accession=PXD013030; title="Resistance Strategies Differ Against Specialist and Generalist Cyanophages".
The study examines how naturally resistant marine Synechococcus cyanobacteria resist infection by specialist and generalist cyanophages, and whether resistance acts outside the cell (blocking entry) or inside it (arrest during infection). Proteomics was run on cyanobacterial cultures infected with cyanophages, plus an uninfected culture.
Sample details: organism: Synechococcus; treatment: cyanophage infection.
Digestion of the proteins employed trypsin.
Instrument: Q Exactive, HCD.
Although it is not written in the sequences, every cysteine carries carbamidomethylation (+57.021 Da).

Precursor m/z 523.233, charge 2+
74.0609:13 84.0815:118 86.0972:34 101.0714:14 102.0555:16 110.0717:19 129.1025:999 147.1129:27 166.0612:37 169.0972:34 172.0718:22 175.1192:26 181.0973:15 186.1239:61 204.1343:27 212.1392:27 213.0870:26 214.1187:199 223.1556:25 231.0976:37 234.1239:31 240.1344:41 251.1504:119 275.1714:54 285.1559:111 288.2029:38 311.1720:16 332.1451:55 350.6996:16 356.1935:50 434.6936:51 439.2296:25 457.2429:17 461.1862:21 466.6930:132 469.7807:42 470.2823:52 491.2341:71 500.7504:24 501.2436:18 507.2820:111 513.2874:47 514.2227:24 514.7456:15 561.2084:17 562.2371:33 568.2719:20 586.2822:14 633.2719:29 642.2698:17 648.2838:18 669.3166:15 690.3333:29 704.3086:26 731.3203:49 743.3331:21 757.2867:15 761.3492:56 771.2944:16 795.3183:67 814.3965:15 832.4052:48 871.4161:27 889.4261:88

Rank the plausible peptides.
1. LHM(+15.99)EEDAGK 0.99

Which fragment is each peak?
129.1025 (y_1-H2O) | 466.6930 (y_8++) | 251.1504 (b_2) | 84.0815 (imm. K-NH3) | 491.2341 (precursor-CH4SO++) | 795.3183 (y_7) | 186.1239 (y_2-H2O) | 275.1714 (y_3) | 434.6936 (y_8-CH4SO++) | 731.3203 (y_7-CH4SO) | 86.0972 (imm. L/I) | 204.1343 (y_2) | 147.1129 (y_1) | 223.1556 (a_2) | 110.0717 (imm. H) | 648.2838 (y_6) | 102.0555 (imm. E) | 771.2944 (b_6)

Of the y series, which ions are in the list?
y1, y2, y3, y6, y7 and y8.

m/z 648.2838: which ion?
The ion y_6 gives the peak at m/z 648.2838; it corresponds to the last 6 residues (EEDAGK), charge 1+.

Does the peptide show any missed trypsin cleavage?
Missed sites: 0.